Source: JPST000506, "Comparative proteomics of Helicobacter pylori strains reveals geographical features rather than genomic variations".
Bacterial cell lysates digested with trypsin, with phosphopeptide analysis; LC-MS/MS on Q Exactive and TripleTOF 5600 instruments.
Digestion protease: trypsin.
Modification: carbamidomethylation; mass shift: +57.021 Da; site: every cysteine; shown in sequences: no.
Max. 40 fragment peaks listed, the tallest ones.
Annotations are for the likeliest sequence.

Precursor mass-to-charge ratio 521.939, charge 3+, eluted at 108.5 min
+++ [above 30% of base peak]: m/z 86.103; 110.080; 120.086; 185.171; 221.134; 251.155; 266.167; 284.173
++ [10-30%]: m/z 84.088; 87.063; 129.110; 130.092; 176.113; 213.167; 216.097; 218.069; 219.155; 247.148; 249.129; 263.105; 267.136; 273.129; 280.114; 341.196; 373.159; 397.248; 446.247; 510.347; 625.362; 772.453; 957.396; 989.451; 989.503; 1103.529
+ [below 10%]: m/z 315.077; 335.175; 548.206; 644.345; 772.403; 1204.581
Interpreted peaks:
  185.171 a2
  213.167 b2
  266.167 y2-H2O
  267.136 y2-NH3
  284.173 y2
  397.248 y3
  510.347 y4
  625.362 y5
  772.453 y6
  989.503 y8
  1103.529 y9
  1204.581 y10
Best match: IVFTNGCFDILHK
Est. probability: 0.50
Competing matches: IVFTNGCFDLLHK (0.50)
I/L variants: identical fragment masses.